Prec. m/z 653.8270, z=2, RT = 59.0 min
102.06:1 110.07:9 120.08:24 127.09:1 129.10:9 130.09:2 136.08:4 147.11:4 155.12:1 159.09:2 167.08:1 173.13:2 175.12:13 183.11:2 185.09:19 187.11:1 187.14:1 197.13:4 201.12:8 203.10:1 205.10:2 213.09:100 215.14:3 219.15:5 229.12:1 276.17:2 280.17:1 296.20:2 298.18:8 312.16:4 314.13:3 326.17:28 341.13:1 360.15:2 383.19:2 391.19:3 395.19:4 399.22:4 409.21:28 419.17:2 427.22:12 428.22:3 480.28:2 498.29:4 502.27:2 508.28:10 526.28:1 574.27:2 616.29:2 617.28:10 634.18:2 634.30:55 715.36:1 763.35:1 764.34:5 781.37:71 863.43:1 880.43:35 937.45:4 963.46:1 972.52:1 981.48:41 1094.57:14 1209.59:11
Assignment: PDITVFPTC[Carbamidomethyl]TR (99%)
Modified residues: carbamidomethylation on C9
Calculated mass: 1305.6387 Da
Error: +0.6 ppm
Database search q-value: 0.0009
From protein: Platelet-derived growth factor (PDGF) family profile domain-containing protein (DPMN_116218, A0A9D4QTC7)
Organism: Dreissena polymorpha
Residues whose order the peaks leave open: P7-C9
Peak assignments: 213.09 b2, 781.37 y6, 634.30 y5, 981.48 y8, 880.43 y7, 409.21 b4-H2O, 326.17 b3, 120.08 F immonium, 185.09 a2, 1094.57 y9, 175.12 y1, 427.22 b4, 1209.59 y10, 617.28 y5-NH3, 508.28 b5-H2O, 201.12 TV internal, 298.18 a3, 764.34 y6-NH3, 399.22 a4, 498.29 a5, 197.13 IT-H2O internal, 215.14 IT internal, 391.19 y6^2, 419.17 y3-NH3, 173.13 TV-CO internal, 276.17 y2, 183.11 TV-H2O internal, 616.29 y5-H2O, 763.35 y6-H2O, 526.28 b5, 963.46 y8-H2O, 187.14 IT-CO internal, 229.12 DI internal

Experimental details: In terms of species, the sample is from Dreissena polymorpha. Protein cleavage by trypsin. The mass spectrometer was Q Exactive HF.